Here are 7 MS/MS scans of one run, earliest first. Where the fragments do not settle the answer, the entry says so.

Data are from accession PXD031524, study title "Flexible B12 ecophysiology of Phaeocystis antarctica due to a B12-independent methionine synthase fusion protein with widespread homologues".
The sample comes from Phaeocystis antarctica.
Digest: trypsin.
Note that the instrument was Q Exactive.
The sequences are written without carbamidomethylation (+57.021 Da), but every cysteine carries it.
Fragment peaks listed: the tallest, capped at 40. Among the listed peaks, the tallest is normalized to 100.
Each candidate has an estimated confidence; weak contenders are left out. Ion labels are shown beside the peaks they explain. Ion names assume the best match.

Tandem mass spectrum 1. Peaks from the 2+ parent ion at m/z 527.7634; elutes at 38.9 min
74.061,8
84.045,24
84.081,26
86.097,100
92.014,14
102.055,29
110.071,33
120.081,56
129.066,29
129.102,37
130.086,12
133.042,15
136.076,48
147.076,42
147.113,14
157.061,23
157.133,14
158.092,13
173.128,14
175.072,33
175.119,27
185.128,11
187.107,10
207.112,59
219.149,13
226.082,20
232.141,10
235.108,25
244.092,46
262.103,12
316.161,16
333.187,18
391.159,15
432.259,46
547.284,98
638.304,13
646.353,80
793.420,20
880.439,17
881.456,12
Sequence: no peptide assigned

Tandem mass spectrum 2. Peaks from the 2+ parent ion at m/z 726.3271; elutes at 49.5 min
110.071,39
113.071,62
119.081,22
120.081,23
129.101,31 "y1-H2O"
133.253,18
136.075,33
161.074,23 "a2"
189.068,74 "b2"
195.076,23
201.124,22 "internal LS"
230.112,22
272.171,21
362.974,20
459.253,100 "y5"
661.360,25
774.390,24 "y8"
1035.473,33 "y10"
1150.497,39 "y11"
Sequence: GMLDTCDLSPGGTK
Match probability: 90%
Could also be: none close
Protein match: HMG box domain-containing protein (PANT1444_LOCUS9075, A0A7S0EI77) | Protein positions: 128-141 | Protein's organism: Phaeocystis antarctica | Stretches of unproven order: G1-M2, T5-C6, D7-S9, P10-K14

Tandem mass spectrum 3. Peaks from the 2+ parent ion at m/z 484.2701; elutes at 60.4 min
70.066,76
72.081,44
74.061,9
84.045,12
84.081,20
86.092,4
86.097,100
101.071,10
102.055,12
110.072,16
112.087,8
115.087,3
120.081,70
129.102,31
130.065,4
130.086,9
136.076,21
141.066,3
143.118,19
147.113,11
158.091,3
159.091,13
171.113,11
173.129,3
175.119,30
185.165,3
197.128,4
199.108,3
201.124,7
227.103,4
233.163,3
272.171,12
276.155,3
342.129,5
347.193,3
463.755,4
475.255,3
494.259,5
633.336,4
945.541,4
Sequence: no confident match

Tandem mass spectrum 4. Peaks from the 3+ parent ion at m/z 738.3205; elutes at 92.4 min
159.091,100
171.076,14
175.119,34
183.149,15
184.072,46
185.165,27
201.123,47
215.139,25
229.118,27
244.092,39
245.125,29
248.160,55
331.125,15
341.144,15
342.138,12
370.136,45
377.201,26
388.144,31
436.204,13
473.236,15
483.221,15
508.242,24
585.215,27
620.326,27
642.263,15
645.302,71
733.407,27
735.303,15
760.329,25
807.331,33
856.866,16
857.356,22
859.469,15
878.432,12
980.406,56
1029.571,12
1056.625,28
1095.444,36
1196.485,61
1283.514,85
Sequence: unassigned

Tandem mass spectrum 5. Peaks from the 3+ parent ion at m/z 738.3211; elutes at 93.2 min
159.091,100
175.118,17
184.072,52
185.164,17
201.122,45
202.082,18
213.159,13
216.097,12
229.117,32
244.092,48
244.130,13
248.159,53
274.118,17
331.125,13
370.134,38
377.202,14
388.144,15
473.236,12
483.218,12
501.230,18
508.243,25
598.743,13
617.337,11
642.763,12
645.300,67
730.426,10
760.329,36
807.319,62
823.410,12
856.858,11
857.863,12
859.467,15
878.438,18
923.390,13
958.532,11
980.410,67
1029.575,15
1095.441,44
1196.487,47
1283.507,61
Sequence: not identified

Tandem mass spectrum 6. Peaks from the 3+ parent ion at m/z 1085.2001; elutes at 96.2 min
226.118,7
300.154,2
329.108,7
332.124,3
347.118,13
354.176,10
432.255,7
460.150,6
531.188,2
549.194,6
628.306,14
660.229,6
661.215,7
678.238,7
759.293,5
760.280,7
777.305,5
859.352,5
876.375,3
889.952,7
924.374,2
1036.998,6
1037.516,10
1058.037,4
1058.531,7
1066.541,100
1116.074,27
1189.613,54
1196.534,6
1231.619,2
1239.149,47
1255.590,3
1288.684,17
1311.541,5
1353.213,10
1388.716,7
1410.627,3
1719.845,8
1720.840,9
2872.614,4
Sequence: none found

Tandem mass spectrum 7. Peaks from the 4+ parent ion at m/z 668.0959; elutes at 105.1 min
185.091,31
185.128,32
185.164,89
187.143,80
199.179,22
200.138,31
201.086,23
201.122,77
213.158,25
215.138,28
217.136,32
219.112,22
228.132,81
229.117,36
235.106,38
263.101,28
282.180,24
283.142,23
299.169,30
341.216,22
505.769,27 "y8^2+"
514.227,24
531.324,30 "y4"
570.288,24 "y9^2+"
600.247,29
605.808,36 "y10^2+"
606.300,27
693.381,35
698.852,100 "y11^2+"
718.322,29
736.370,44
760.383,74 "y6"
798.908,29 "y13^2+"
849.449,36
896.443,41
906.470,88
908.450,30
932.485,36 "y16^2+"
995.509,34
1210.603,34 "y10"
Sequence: ETNYGLKPAVTVWAEHLNDEVKR
Match probability: 90%
Could also be: none close
Protein match: Ribosomal protein L3 (PANT1444_LOCUS20510, A0A7S0NGC1) | Protein positions: 94-116 | Protein's organism: Phaeocystis antarctica | Stretches of unproven order: E1-K7, P8-V10, T11-V12, H16-L17, N18-D19, E20-R23